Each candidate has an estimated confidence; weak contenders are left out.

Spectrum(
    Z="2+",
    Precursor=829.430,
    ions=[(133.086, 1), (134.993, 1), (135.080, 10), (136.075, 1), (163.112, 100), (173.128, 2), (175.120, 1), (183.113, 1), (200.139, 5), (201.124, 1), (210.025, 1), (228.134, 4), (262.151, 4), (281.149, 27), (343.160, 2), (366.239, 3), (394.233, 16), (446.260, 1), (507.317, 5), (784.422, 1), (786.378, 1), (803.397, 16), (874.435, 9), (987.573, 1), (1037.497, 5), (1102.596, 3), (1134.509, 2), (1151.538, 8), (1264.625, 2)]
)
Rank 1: NLTQAEEWIDLAVR 60%
Explained peaks:
175.120: y_1
200.139: a_2
228.134: b_2
786.378: b_7

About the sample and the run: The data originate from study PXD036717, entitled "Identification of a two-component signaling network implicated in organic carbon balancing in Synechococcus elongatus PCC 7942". Sample origin: Synechococcus elongatus PCC 7942 = FACHB-805. The sample: strain: PCC 7942; material: cells; genotype: sucrose export strain (CscB-SPS); extract: streptavidin-enriched biotinylated proteins; comparison: NblS-APEX2 bait versus parent strain without fusion. enzyme=trypsin. The peptides were measured on Q Exactive. Charge deconvolution was applied to those fragments whose charge was readable.